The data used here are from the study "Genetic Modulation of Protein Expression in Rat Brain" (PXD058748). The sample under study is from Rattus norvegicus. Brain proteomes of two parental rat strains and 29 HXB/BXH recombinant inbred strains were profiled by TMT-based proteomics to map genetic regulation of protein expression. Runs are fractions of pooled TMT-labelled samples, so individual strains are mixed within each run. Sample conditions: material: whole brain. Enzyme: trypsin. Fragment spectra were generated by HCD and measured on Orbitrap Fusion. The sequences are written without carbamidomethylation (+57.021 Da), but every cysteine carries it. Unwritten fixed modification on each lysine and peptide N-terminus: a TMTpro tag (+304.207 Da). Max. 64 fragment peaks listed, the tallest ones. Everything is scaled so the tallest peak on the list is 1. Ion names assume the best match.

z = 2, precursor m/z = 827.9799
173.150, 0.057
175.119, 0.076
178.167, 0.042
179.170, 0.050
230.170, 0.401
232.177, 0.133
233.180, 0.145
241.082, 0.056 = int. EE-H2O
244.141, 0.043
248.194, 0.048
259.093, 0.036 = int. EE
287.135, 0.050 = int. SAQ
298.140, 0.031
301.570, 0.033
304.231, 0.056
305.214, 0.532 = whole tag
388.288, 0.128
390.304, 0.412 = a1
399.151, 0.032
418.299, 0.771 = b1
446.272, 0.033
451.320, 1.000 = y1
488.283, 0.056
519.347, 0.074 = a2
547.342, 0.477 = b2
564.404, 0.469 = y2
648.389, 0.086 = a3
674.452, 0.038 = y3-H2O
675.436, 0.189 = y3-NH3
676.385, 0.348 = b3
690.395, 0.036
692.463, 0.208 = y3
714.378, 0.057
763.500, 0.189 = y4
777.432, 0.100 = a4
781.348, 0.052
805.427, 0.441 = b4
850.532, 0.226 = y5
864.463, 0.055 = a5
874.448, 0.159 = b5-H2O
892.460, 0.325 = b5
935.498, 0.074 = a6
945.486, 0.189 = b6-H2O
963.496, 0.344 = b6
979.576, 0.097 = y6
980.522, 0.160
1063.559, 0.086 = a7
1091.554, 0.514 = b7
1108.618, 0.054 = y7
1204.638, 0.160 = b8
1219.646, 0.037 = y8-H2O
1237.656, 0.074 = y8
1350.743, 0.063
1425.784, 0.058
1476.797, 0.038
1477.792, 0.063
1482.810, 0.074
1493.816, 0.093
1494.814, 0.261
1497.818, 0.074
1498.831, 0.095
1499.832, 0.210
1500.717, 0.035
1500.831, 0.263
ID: LEEESAQLK
Match confidence: firm
Modifications: only the fixed ones; Molecular formula: C60[13C]14H125N13[15N]4O24; Precursor error: +1.1 ppm; Bond coverage: 8 of 8; Source protein: RAB GTPase activating protein 1 (Rabgap1, D3ZX42); Taxon: Rattus norvegicus; Observed mass: 1653.945 Da; Order not shown by the fragments: none